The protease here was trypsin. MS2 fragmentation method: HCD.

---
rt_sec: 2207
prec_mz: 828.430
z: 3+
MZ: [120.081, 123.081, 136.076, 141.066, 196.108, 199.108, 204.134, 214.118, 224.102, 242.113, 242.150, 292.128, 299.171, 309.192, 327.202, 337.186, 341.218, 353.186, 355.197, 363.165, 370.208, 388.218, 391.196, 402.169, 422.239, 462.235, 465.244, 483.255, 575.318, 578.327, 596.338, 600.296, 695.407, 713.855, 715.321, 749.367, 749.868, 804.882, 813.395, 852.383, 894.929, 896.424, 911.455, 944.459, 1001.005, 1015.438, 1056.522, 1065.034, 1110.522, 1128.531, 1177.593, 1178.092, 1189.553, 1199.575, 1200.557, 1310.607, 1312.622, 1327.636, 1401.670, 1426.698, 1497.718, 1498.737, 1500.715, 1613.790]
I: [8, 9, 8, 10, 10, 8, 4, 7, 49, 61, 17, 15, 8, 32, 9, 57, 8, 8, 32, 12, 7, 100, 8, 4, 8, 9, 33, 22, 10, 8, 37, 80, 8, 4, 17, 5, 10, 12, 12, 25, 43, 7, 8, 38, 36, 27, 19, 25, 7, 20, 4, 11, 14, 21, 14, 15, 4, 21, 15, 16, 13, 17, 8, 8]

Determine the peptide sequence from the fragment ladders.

Precursor neutral mass is 2482.268 Da (m/z 828.430, charge state 3+).

The y ladder begins at 19.018 (water plus a proton) and is read from the C-terminus:
y2 204.134: +185.116 = tentatively G + K, order unknown
y4 388.218: +184.084 = tentatively P + S, order unknown
y6 600.296: +212.078 = tentatively D + P, order unknown
y7 715.321: +115.025 = D
y8 852.383: +137.062 = H
y9 1015.438: +163.055 = Y
y10 1128.531: +113.093 = L/I
y11 1199.575: +71.044 = A
y12 1327.636: +128.061 = Q
y13 1426.698: +99.062 = V
y14 1497.718: +71.020 = A
Whole peptide (MH+) minus the last y ion: 985.56 = an unresolved gap

Stepping through the b ions from the N-terminus, beginning from a proton (1.007):
b1 141.066: +140.059 = P with the terminal +43.01
b2 242.113: +101.047 = T
b3 355.197: +113.084 = L/I
b4 483.255: +128.058 = Q
b5 596.338: +113.083 = L/I
b6 695.407: +99.069 = V

Given the precursor mass, the b ion at 695.407 and the y ion at 1497.718 break bonds that are 291.16 apart: tentatively K + Y, order unknown

From these steps alone: [Carbamyl]-PTLQLV<gap 291.16>AVQALYHD<gap 212.078><gap 184.084><gap 185.116>. L is written for L/I.

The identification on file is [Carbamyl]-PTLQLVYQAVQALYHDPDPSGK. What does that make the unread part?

Gap 291.16 -> YQ (291.122)
Gap 212.078 -> PD (212.080)
Gap 184.084 -> PS (184.085)
Gap 185.116 -> GK (185.116)
Total: 2482.249 Da calculated, 2482.268 Da from the precursor.

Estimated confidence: 90%
Peaks accounted for: 136.076 (immonium Y) | 141.066 (b1) | 204.134 (y2) | 214.118 (a2) | 224.102 (b2-H2O) | 242.113 (b2) | 242.150 (LQ internal) | 292.128 (YQ internal) | 299.171 (QAV internal) | 327.202 (a3) | 337.186 (b3-H2O) | 341.218 (QLV internal) | 355.197 (b3) | 363.165 (YQA internal) | 370.208 (y4-H2O) | 388.218 (y4) | 391.196 (VYQ internal) | 462.235 (VYQA internal) | 465.244 (b4-H2O) | 483.255 (b4) | 578.327 (b5-H2O) | 596.338 (b5) | 600.296 (y6) | 695.407 (b6) | 713.855 (y13²⁺) | 715.321 (y7) | 749.367 (y14²⁺) | 804.882 (y15-NH3²⁺) | 813.395 (y15²⁺) | 852.383 (y8) | 894.929 (y16²⁺) | 944.459 (y17²⁺) | 1001.005 (y18²⁺) | 1015.438 (y9) | 1056.522 (y19-NH3²⁺) | 1065.034 (y19²⁺) | 1110.522 (y10-H2O) | 1128.531 (y10) | 1199.575 (y11) | 1310.607 (y12-NH3) | 1327.636 (y12) | 1426.698 (y13) | 1497.718 (y14)